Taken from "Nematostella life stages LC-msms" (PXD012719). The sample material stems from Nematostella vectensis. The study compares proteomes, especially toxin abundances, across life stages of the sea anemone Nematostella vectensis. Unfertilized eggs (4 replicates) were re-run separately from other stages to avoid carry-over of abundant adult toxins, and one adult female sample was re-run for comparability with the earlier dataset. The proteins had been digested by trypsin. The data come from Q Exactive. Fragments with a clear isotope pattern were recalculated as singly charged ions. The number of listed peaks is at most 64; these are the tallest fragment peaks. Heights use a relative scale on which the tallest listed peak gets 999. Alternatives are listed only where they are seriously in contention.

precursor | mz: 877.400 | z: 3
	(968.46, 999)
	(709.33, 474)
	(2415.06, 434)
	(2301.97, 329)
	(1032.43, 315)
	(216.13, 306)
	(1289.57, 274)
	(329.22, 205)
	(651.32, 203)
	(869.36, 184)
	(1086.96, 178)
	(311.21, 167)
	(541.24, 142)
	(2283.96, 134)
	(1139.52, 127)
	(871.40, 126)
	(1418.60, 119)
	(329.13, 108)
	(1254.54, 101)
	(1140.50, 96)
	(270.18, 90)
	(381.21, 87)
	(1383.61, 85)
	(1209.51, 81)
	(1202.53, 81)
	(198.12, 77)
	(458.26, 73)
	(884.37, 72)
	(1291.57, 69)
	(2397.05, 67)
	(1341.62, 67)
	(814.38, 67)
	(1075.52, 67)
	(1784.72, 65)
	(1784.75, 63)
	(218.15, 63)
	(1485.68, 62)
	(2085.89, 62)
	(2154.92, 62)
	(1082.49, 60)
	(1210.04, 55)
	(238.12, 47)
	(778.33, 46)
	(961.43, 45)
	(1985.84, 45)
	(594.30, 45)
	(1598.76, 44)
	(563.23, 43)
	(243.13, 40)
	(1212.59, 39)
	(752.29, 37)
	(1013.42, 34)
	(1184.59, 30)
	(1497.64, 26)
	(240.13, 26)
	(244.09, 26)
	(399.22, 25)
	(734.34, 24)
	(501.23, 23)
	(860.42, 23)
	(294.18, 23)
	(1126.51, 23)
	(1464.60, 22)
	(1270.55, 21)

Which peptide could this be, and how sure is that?
SKLESTTVNDHESGIYC(cam)PAC(cam)YAK
Probability: 0.99

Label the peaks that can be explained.
198.12: b2-H2O
216.13: b2
218.15: y2
243.13: LE internal
311.21: b3-H2O
329.13: C(cam)PA internal
329.22: b3
381.21: y3
458.26: b4
541.24: y4
563.23: PAC(cam)YA internal
709.33: y6
734.34: b14-H2O++
778.33: y13++
869.36: y7
871.40: precursor-H2O+++
961.43: b17++
1032.43: y8
1075.52: b10
1086.96: y19++
1184.59: a11
1202.53: y10
1212.59: b11
1289.57: y11
1341.62: b12
1418.60: y12
1485.68: b14
1598.76: b15
1784.75: y15
2085.89: y18
2154.92: y19-H2O
2283.96: y20-H2O
2301.97: y20
2397.05: y21-H2O
2415.06: y21

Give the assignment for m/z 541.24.
The ion observed at m/z 541.24 is y4. It represents the last 4 residues (CYAK), charge 1+.

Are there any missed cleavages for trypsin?
1, namely after K2.

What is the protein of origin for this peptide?
Cysteine and glycine-rich protein (muscle Lim 1.2, I2G9D7), residues 147 to 169.

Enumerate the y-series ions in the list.
y2, y3, y4, y6, y7, y8, y10, y11, y12, y13, y15, y18, y19, y20 and y21.